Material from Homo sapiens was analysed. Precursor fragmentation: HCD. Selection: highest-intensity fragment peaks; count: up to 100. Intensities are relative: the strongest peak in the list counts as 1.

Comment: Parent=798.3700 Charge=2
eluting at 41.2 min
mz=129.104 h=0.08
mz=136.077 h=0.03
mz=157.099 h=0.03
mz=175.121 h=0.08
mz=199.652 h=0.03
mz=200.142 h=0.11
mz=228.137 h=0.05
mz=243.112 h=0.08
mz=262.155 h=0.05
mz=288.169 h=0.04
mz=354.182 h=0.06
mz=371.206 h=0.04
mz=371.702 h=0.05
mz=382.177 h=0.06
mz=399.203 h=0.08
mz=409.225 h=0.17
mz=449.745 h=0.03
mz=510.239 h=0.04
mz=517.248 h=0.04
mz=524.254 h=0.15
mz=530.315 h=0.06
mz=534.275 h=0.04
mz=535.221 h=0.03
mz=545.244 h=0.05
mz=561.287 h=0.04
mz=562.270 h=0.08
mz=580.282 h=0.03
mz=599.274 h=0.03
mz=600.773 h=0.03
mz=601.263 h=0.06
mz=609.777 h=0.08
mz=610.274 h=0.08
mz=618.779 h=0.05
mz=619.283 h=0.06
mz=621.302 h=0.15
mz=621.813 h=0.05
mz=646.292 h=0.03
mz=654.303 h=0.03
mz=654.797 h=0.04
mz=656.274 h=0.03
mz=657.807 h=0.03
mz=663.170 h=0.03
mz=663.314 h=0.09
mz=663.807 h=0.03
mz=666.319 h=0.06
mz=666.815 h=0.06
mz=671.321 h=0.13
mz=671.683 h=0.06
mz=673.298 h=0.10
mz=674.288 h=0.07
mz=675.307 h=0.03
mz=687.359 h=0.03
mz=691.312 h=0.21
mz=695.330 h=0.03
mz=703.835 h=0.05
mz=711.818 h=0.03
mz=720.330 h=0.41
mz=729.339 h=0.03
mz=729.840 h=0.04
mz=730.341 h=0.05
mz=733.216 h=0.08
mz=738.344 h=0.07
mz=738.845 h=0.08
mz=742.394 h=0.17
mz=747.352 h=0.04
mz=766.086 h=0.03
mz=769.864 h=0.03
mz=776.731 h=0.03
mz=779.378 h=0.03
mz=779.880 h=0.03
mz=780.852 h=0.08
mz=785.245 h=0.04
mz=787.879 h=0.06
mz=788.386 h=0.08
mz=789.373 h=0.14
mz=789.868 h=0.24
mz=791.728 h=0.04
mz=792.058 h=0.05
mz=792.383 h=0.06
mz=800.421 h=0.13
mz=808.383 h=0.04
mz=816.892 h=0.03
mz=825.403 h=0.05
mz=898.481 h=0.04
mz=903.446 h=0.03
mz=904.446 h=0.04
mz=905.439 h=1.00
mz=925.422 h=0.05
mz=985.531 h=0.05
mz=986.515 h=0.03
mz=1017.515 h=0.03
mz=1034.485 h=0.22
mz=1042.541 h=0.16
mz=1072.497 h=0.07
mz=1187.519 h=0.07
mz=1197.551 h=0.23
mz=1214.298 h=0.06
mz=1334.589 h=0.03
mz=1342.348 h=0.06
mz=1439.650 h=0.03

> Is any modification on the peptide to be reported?
None.

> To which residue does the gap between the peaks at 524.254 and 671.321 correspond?
For a gap of 147.067, the match is phenylalanine (F), with residue mass 147.068.

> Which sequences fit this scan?
GVGGQYEPHFDFSR (firm, 99%)

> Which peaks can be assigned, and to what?
| m/z | ion |
|---|---|
| 129.10 | a2 |
| 136.08 | imm. Y |
| 157.10 | b2 |
| 175.12 | y1 |
| 243.11 | int. GGQ |
| 262.16 | y2 |
| 371.21 | a5 |
| 382.18 | b5-NH3 |
| 399.20 | b5 |
| 409.23 | y3 |
| 524.25 | y4 |
| 534.28 | a6 |
| 545.24 | b6-NH3 |
| 562.27 | b6 |
| 599.27 | y9^2+ |
| 654.30 | y10-H2O^2+ |
| 654.80 | y10-NH3^2+ |
| 663.31 | y10^2+ |
| 671.32 | y5 |
| 673.30 | b7-H2O |
| 674.29 | b7-NH3 |
| 691.31 | b7 |
| 711.82 | y12-NH3^2+ |
| 720.33 | y12^2+ |
| 769.86 | y13^2+ |
| 789.37 | prec-H2O^2+ |
| 789.87 | prec-NH3^2+ |
| 808.38 | y6 |
| 905.44 | y7 |
| 925.42 | b9 |
| 1034.49 | y8 |
| 1072.50 | b10 |
| 1187.52 | b11 |
| 1197.55 | y9 |
| 1334.59 | b12 |
| 1439.65 | y12 |

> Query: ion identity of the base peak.
The peak at m/z 905.439 is y7: the last 7 residues (PHFDFSR), charge 1+.

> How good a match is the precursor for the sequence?
Calculated m/z: 798.3655; error: +5.6 ppm.

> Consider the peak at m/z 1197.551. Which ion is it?
The signal at m/z 1197.551 corresponds to y9, namely the last 9 residues (YEPHFDFSR), charge 1+.

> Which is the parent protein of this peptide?
Prolyl 4-hydroxylase subunit alpha-2 (P4HA2, O15460), residues 422 to 435.